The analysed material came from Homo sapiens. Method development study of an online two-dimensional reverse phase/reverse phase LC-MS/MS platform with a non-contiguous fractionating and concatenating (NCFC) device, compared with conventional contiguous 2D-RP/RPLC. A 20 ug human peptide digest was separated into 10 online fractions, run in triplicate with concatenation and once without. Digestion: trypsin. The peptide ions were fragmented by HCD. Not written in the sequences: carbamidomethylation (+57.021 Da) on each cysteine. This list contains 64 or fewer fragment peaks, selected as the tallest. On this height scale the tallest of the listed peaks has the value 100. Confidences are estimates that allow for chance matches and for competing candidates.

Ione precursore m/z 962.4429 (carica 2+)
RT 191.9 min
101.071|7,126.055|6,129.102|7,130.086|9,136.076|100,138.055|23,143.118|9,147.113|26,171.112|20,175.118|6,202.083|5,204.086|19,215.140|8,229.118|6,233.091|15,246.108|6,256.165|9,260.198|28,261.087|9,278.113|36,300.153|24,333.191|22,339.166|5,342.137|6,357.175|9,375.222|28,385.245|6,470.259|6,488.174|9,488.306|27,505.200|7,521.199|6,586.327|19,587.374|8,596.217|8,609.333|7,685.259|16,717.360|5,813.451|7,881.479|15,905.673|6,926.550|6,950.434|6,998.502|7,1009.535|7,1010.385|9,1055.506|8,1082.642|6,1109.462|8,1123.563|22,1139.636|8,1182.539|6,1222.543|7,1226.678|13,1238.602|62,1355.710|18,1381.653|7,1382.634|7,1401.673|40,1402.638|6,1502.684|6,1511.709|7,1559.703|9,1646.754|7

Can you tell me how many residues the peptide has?
The peptide is 16 residues long.

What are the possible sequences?
YNSGTYN(+0.98)NQYMVLDLK 90%; YNSGTYNN(+0.98)QYMVLDLK 5%

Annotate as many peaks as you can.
[(101.071, "imm Q"), (129.102, "y1-H2O"), (130.086, "y1-NH3"), (136.076, "imm Y"), (147.113, "y1"), (202.083, "internal NS"), (229.118, "internal LD"), (246.108, "internal SGT"), (260.198, "y2"), (261.087, "b2-NH3"), (278.113, "b2"), (375.222, "y3"), (488.306, "y4"), (505.200, "b5-H2O"), (521.199, "internal YN(+0.98)NQ"), (587.374, "y5"), (881.479, "y7"), (1009.535, "y8"), (1123.563, "y9"), (1238.602, "y10"), (1401.673, "y11"), (1646.754, "y14")]